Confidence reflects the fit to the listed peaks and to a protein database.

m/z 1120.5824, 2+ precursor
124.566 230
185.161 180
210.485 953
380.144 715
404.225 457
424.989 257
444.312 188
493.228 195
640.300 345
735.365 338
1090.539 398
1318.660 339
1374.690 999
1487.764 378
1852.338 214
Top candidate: TYDLFIIGGGITGAGTALDAASR
ID confidence: 0.90
PTMs: none
Elemental formula: C99H158N26O33
Mass error: +0.8 ppm
Cleavages seen: 7 of 22
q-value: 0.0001
Source protein: Aerobic glycerol-3-phosphate dehydrogenase (glpD, P18158)
Protein positions: 22-44
Observed mass: 2239.150 Da
Residues the ladder does not order: T1-D3, G8-I11, T12-D19, A20-R23
Peaks accounted for: 1374.690 [y16] | 380.144 [b3] | 404.225 [y4] | 1090.539 [y12] | 1487.764 [y17] | 640.300 [b5] | 735.365 [b6-H2O] | 493.228 [b4]

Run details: Derived from Bacillus subtilis subsp. subtilis str. 168. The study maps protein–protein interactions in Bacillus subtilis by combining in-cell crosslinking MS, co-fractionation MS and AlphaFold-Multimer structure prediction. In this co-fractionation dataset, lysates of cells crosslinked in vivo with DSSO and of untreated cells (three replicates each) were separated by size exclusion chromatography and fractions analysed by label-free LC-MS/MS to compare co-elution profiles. Proteins were proteolysed with trypsin. The mass spectrometer used for acquisition was Q Exactive.